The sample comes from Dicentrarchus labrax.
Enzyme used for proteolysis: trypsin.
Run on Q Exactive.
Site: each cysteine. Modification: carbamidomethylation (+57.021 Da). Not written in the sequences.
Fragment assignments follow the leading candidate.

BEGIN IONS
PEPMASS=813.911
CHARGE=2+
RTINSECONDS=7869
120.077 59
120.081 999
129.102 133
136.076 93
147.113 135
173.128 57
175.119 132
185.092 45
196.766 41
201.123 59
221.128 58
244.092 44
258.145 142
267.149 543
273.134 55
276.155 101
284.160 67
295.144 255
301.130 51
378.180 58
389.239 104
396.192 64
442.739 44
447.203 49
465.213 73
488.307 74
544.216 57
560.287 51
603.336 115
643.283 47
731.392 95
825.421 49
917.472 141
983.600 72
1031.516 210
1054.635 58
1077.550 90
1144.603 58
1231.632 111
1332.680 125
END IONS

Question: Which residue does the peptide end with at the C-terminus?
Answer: That is lysine (K).

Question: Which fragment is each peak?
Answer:
m/z 120.081: F immonium
m/z 129.102: y(1)-H2O
m/z 147.113: y(1)
m/z 173.128: internal SI-CO
m/z 201.123: internal SI
m/z 244.092: internal QD
m/z 258.145: y(2)-H2O
m/z 267.149: a(2)
m/z 273.134: internal NW-CO
m/z 276.155: y(2)
m/z 295.144: b(2)
m/z 301.130: internal NW
m/z 378.180: b(3)-H2O
m/z 389.239: y(3)
m/z 396.192: b(3)
m/z 465.213: b(4)-H2O
m/z 488.307: y(4)
m/z 544.216: internal NWQD
m/z 603.336: y(5)
m/z 731.392: y(6)
m/z 917.472: y(7)
m/z 1031.516: y(8)
m/z 1144.603: y(9)
m/z 1231.632: y(10)
m/z 1332.680: y(11)

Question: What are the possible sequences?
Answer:
* FFTSINWQDVIEK	0.99

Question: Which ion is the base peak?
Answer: The ion F immonium accounts for m/z 120.081: the immonium ion of phenylalanine.

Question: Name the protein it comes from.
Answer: non-specific serine/threonine protein kinase (A0A8P4KN27), residues 464 to 476; it is shared, with other genes numbering 5.

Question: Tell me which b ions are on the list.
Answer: b2 and b3.

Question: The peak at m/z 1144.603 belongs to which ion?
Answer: At m/z 1144.603 the ion is y(9), which denotes the last 9 residues (INWQDVIEK), charge 1+.